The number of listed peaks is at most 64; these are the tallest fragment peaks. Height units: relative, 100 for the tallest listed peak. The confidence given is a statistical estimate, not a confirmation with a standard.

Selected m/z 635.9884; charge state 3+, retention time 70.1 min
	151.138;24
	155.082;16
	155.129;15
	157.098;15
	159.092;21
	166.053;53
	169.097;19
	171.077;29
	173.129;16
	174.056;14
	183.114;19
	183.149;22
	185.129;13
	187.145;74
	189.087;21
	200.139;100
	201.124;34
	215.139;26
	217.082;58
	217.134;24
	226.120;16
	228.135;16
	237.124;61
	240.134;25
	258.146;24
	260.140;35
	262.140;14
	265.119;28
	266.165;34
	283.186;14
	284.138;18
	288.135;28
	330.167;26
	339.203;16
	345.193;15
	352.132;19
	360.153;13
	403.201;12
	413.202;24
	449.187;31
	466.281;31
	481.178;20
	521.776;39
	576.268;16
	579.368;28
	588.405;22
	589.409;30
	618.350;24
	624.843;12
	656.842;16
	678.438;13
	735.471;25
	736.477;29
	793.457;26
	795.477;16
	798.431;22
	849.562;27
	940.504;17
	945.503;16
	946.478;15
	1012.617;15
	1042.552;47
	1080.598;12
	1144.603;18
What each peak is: 151.138 y1, 189.087 a2, 217.082 b2, 226.120 internal PAG, 266.165 y2, 330.167 b3, 352.132 internal GFM(+15.99), 413.202 b4-18, 466.281 y4, 576.268 b5-18, 579.368 y5, 624.843 y12-64^2, 656.842 y12^2, 678.438 y6, 793.457 y7, 940.504 y8
First choice: TDITYPAGFM(+15.99)DVISIDK(+4.03)
Probability: 99%
Theoretical neutral mass: 1904.9379 Da
Backbone bonds with an ion: 10 of 16
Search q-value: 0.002
Protein match: Small ribosomal subunit protein eS4, X isoform (RPS4X, P62701)
Neutral mass: 1904.943 Da
Residues the ladder does not order: T1-D2, T4-Y5, P6-F9, S14-I15

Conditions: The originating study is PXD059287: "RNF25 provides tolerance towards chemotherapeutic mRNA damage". The sample derives from Homo sapiens. Experimental condition: strain: HAP1; material: cells; dose: 5 µM; time: 4 hours; extract: diGly (ubiquitin remnant) peptide enrichment. Protein digestion was performed with trypsin. These are HCD spectra acquired on Q Exactive Plus.